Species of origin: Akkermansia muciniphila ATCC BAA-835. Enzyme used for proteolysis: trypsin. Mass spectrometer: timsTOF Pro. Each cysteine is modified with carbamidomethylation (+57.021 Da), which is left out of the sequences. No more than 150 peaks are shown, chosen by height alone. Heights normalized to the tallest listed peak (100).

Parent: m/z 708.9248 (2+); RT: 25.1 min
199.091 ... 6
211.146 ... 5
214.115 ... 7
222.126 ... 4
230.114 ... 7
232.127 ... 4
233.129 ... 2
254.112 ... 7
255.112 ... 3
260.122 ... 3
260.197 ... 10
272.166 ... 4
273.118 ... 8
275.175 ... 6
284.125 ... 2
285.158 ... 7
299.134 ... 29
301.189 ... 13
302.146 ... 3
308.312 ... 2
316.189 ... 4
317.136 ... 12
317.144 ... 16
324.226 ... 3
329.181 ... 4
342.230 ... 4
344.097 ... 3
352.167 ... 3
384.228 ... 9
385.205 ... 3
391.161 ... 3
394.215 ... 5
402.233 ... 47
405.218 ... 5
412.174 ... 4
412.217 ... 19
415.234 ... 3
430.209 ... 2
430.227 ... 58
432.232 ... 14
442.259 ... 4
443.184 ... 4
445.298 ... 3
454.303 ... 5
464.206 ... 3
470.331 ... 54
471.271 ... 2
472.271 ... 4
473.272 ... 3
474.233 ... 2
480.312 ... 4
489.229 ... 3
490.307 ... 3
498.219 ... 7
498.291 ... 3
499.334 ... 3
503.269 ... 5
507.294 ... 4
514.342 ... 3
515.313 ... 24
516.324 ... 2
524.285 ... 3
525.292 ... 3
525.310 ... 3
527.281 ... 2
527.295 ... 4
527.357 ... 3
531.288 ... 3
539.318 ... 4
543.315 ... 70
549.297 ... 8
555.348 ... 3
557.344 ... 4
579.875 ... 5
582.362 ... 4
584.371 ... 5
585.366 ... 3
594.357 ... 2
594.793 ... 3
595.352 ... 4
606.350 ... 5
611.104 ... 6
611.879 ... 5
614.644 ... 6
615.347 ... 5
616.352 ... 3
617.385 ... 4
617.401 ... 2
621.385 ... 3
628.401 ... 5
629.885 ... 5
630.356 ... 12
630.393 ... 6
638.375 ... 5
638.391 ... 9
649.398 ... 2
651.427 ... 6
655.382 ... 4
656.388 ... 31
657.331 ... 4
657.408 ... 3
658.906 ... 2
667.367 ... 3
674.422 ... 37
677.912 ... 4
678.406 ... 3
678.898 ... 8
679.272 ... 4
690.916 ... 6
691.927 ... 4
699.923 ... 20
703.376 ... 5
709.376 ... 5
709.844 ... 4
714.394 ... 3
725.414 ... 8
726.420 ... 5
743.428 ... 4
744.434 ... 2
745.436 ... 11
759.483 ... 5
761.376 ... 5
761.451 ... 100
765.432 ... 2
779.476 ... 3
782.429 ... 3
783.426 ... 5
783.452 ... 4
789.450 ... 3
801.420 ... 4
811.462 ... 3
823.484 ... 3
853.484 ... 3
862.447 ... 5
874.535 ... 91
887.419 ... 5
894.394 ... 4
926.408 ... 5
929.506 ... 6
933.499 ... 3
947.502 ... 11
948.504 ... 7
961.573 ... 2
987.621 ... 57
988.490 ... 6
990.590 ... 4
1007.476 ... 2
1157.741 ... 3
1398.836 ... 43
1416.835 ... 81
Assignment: TGTGIILSGFPLIK
Confidence in the match: confident
Chemical formula: C67H113N15O18
Precursor mass error: -2.6 ppm
Matched intensity: 61%
Backbone bonds with an ion: 10 of 13
Source protein: Transferase hexapeptide repeat containing protein (Amuc_0639, B2UPJ9)
Residues: 24-37
Protein's organism: Akkermansia muciniphila
Measured neutral mass: 1415.835 Da
Stretches of unproven order: T1-G2, P11-L12, I13-K14
Peak identities:
ion	m/z
y2	260.197
y4	470.331
y5	617.401
y6	674.422
y7	761.451
y8	874.535
y9	987.621
y11	1157.741
y12^2	629.885
b3	260.122
b4	317.144
b5	430.227
b6	543.315
b7	656.388
b8	743.428
b10	947.502
y12-NH3^2	621.385
y13-H2O^2	649.398
b4-H2O	299.134
b5-H2O	412.217
b6-H2O	525.310
b7-H2O	638.391
b8-H2O	725.414
b9-H2O	782.429
b10-H2O	929.506
a3	232.127
a5	402.233
a6	515.313
a7	628.401
parent-H2O^2	699.923
parent	1416.835
int. GFP	302.146
int. PLI	324.226
int. GTGI	329.181
int. GFPL	415.234
b8-H2O+i	726.420
b8+i	744.434
b10+i	948.504